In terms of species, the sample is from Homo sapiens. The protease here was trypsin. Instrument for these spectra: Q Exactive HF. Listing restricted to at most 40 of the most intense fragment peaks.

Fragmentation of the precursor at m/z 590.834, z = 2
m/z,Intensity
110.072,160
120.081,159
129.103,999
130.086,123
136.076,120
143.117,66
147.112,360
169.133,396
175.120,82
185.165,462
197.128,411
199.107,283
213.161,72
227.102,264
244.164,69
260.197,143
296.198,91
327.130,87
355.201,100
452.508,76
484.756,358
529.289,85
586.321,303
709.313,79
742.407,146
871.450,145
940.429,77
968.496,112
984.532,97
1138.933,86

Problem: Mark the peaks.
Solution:
147.112 y1
260.197 y2
529.289 y5
586.321 y6
742.407 y8
871.450 y9
968.496 y10
484.756 y10++
213.161 b2
129.103 y1-H2O
130.086 y1-NH3
185.165 a2
327.130 int GPGD

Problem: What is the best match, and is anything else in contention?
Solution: VLPEGVGPGDIK
Match confidence: 99%

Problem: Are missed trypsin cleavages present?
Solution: No, none.